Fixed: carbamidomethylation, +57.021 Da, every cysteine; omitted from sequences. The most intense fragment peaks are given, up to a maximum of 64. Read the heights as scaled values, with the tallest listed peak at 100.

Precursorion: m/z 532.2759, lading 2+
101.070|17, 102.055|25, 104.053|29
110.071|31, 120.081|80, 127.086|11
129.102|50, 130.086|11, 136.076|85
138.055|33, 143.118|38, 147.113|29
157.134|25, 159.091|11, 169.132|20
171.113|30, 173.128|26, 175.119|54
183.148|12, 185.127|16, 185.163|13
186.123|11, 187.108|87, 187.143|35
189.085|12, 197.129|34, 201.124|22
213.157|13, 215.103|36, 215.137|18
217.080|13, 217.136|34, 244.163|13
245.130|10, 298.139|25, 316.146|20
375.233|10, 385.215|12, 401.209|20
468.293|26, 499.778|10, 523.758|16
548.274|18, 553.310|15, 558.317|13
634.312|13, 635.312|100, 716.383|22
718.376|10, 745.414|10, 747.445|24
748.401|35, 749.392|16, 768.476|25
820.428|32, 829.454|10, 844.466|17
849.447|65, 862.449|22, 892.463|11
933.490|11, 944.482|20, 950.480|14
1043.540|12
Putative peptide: DVTLSFPER
Confidence: secure, 99%
Lower-ranked matches: -
Modified residues: none
Theoretical neutral mass: 1062.5346 Da
Bonds covered: 6 of 8
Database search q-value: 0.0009
Observed mass: 1062.537 Da
Annotation: y1 +R (175.119), y3 +PE (401.209), y4 +F (548.274), y5 +S (635.312), y6 +L (748.401), y7 +T (849.447), b2 +DV (215.103), b3 +T (316.146), b3-H2O (298.139), a2 (187.108), prec-NH3^2+ (523.758), immonium E (102.055), immonium F (120.081)

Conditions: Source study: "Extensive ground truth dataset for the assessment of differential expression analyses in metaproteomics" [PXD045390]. Enzyme used for proteolysis: trypsin. Acquisition details: instrument Orbitrap Exploris 480, fragmentation HCD.